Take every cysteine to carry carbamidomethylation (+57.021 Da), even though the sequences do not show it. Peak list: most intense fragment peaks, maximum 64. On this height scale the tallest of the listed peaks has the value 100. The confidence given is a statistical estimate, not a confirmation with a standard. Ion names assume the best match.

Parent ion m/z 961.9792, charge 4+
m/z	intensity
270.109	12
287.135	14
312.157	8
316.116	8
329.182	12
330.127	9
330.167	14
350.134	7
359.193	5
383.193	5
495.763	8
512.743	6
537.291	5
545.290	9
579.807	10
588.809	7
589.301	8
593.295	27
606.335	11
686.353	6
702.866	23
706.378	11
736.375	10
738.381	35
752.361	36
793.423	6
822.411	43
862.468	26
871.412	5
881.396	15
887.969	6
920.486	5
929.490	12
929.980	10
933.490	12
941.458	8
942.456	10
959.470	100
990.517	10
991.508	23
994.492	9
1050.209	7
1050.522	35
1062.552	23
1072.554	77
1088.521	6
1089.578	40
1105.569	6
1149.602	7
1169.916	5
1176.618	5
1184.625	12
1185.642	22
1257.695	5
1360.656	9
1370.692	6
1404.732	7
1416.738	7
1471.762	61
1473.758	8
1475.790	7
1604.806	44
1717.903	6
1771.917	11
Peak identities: {"287.135": "TGQ internal", "330.127": "EAE internal", "359.193": "y7-H2O^2", "589.301": "y6-NH3", "606.335": "y6", "736.375": "y14^2", "822.411": "y8", "941.458": "y9-H2O", "942.456": "y9-NH3", "959.470": "y9", "1050.522": "y19^2", "1072.554": "y10", "1185.642": "y11", "1370.692": "y13", "1471.762": "y14"}
Candidate peptides: {"IGTPDDAARMIAFLASDEAEWITGQIIHSEGGFIRG": 0.60, "something unlisted": 0.40}

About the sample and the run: The sample: organism: Bacillus sp. Proteolysis was carried out with trypsin.